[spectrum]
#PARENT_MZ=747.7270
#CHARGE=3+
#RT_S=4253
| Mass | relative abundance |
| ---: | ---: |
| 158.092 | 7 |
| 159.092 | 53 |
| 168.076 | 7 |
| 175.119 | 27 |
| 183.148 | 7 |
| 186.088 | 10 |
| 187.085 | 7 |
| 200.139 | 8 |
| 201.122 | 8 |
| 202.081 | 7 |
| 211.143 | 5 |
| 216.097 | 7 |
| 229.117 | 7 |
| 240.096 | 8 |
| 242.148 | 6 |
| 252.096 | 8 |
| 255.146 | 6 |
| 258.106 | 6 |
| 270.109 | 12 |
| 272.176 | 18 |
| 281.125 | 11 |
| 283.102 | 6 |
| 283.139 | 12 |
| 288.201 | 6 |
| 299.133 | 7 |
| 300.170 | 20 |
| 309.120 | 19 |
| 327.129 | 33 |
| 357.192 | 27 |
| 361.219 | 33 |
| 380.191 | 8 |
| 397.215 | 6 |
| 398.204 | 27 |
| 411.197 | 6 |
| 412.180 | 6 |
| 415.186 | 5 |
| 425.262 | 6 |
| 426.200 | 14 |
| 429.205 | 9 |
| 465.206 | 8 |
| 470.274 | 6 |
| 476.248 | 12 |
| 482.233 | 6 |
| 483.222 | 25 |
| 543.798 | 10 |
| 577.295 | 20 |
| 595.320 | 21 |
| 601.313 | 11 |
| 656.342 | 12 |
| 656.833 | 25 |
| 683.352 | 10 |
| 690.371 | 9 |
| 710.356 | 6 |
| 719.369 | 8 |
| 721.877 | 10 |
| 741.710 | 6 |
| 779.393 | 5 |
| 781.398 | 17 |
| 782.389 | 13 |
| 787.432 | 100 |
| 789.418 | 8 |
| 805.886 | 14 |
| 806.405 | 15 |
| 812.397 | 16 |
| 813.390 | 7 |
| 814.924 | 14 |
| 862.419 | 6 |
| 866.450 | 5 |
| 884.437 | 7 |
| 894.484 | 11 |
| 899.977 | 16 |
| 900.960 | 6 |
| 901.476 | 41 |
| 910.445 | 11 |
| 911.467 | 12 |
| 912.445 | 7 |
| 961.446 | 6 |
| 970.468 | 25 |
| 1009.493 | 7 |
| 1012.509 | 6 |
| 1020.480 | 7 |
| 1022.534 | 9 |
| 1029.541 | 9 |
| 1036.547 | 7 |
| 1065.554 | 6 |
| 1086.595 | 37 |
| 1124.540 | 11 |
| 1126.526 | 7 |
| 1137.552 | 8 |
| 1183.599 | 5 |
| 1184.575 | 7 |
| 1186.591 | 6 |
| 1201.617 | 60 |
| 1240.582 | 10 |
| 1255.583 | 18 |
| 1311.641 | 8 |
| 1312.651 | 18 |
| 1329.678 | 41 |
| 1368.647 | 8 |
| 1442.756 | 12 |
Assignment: QGTGVGLWIQN(+0.98)GKNPLTDSVR [0.99]
Modified residues: deamidation on N11
Calculated mass: 2240.1549 Da
Error: +1.9 ppm
Matched intensity: 63%
Bonds covered: 13 of 20
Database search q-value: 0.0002
Precursor neutral mass: 2240.159 Da
Residues the ladder does not order: Q1-G2, T3-V5, G6-L7, G12-K13, P15-L16, S19-V20
Fragment ions:
158.092 → a(2)
159.092 → imm. W
168.076 → b(2)-H2O
175.119 → y(1)
183.148 → int(PL-CO)
186.088 → b(2)
211.143 → int(PL)
216.097 → int(GTG)
242.148 → int(IQ)
270.109 → b(3)-NH3
272.176 → int(LW-CO)
300.170 → int(LW)
327.129 → b(4)-NH3
357.192 → int(GLW)
361.219 → y(3)
426.200 → b(5)-NH3
470.274 → int(GLWI)
476.248 → y(4)
482.233 → b(6)-H2O
483.222 → b(6)-NH3
543.798 → y(10)^2+
577.295 → y(5)
595.320 → b(7)-H2O
601.313 → y(11)^2+
656.342 → y(12)-H2O^2+
656.833 → y(12)-NH3^2+
719.369 → b(14)-NH3^2+
721.877 → y(13)^2+
781.398 → b(8)-H2O
782.389 → b(8)-NH3
787.432 → y(7)
806.405 → y(14)-NH3^2+
814.924 → y(14)^2+
894.484 → b(9)-H2O
899.977 → y(16)^2+
901.476 → y(8)
1022.534 → b(10)-H2O
1086.595 → y(10)
1183.599 → y(11)-H2O
1201.617 → y(11)
1312.651 → y(12)-NH3
1329.678 → y(12)
1442.756 → y(13)

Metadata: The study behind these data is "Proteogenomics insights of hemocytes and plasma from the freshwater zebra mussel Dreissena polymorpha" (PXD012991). The biological material was derived from Dreissena polymorpha. The proteins were cleaved with trypsin. Instrument: Q Exactive.